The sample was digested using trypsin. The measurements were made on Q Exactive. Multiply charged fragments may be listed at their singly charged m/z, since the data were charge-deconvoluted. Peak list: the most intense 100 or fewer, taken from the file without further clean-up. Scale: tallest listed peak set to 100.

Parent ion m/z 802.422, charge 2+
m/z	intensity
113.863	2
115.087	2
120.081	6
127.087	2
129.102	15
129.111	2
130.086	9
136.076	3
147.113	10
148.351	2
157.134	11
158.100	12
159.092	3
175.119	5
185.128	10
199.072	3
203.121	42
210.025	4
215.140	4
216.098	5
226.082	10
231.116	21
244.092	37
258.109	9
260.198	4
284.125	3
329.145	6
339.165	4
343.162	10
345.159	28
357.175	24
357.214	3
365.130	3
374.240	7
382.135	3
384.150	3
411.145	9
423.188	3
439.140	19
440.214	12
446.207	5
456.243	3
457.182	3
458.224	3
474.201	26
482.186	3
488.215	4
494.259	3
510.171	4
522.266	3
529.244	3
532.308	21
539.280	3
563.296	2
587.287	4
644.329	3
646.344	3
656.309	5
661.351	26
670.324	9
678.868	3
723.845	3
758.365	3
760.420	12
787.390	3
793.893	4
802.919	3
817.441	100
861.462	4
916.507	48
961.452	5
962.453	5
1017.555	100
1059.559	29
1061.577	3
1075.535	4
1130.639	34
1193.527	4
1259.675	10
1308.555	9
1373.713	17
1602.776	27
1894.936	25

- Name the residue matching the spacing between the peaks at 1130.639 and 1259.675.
  That is a gap of 129.036, so it matches glutamate (E) (residue mass 129.043).

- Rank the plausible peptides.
  MVNELTVGVEGTNIK, confident, 99%

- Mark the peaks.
  y8 817.441
y10 1017.555
y9 916.507
a2 203.121
int NE 244.092
y11 1130.639
b3 345.159
b4 474.201
y6 661.351
int NEL 357.175
y5 532.308
b2 231.116
y13 1373.713
y1-H2O 129.102
y7 760.420
int NE-H2O 226.082
y1 147.113
y12 1259.675
int VNE 343.162
b6-H2O 670.324
y1-NH3 130.086
y3 374.240
int TN 216.098
a4 446.207
y2 260.198
int NEL-H2O 339.165
int LT 215.140
b5 587.287
int VNEL 456.243
int NELT 458.224
y3-NH3 357.214
y6-NH3 644.329

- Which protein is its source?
  Phosphotriesterase-related protein (v1g177083, A7RFA1), residues 150 to 164.